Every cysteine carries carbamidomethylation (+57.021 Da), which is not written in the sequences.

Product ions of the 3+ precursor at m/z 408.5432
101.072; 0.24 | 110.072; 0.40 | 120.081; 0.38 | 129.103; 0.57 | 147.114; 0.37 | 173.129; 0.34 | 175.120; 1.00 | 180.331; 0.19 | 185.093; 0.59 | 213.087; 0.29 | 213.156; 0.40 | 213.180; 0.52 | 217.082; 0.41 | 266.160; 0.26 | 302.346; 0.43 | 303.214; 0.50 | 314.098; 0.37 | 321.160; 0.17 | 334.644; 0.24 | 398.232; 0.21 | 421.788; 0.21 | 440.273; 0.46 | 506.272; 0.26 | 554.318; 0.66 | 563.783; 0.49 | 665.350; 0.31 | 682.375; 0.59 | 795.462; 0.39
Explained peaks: 175.120 y1 +R, 303.214 y2 +K, 440.273 y3 +H, 554.318 y4 +N, 682.375 y5 +Q, 795.462 y6 +L, 398.232 y6^2, 506.272 y8^2 +SE, 563.783 y9^2 +D, 213.087 b2 +PD, 665.350 y5-17, 185.093 a2, 217.082 int SE, 266.160 int HK, 101.072 immonium Q, 110.072 immonium H
Suggested sequence: PDSELQNHKR, high
Modifications: none | Chemical formula: C50H82N18O18 | Protein: Lon protease homolog, mitochondrial (PIM1, A6ZKS6) | Protein's organism: Saccharomyces cerevisiae | Measured neutral mass: 1222.608 Da | Specificity: one end was not made by the enzyme

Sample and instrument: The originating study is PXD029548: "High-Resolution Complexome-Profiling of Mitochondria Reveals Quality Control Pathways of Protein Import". The origin of the sample is Saccharomyces cerevisiae. The sample: material: isolated mitochondria; extract: digitonin-solubilised protein complexes, blue native gel slice; fraction: gel slice 113. Digestion: trypsin. The peptides were measured on Orbitrap Exploris 480.